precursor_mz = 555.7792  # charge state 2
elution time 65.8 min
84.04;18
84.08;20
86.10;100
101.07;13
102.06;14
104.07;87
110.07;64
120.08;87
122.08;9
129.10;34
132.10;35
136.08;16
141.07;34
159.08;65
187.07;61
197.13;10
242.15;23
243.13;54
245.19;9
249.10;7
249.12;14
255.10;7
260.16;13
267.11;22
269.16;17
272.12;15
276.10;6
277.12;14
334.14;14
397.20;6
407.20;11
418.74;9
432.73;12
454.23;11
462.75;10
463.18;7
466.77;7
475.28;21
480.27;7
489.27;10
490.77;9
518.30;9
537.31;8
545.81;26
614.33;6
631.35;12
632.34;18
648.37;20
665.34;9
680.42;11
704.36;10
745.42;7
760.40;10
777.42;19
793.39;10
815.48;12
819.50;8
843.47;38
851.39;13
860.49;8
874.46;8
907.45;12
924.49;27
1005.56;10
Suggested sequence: GEFEKIM(+15.99)QL (near certain, 99%)
Modifications: oxidation on M7; Precursor error: +1.0 ppm; Matched intensity: 55%; Stretches of unproven order: G1-E2, K5-I6
Ions assigned: 132.10 = y1+, 260.16 = y2+, 407.20 = y3+, 648.37 = y5+, 777.42 = y6+, 924.49 = y7+, 462.75 = y7++, 187.07 = b2+, 334.14 = b3+, 463.18 = b4+, 704.36 = b6+, 851.39 = b7+, 242.15 = y2-H2O+, 243.13 = y2-NH3+, 631.35 = y5-NH3+, 760.40 = y6-NH3+, 860.49 = y7-CH4SO+, 907.45 = y7-NH3+, 454.23 = y7-NH3++, 159.08 = a2+, 249.12 = int. EF-CO, 276.10 = int. M(+15.99)Q, 277.12 = int. EF, 84.04 = E-H2O immonium, 84.08 = K-NH3 immonium, 86.10 = L/I immonium, 101.07 = Q immonium, 102.06 = E immonium, 120.08 = F immonium

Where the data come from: Sample origin: Homo sapiens. Note that the peptides were measured with no protease digestion. Instrument used: Q Exactive. Fragmentation used: HCD.